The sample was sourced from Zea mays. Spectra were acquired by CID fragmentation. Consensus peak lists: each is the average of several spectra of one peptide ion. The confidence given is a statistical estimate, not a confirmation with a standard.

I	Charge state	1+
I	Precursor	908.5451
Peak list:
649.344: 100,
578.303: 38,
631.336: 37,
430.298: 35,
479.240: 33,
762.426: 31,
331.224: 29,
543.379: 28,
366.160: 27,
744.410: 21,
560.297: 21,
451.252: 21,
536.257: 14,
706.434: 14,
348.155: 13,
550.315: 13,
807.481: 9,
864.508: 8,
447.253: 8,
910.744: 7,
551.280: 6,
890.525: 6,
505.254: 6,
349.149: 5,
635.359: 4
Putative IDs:
1. TTYIVALK, 99%
Chemical formula: C43H73N9O12; Matched intensity: 88%; Bond coverage: 7 of 7
Annotation: b6 = 649.344; b5 = 578.303; b6-18 = 631.336; y4 = 430.298; b4 = 479.240; b7 = 762.426; y3 = 331.224; y5 = 543.379; b3 = 366.160; b7-18 = 744.410; b5-18 = 560.297; a4 = 451.252; y6 = 706.434; a5 = 550.315; y7 = 807.481; internal-YIVA = 447.253; precursor-18 = 890.525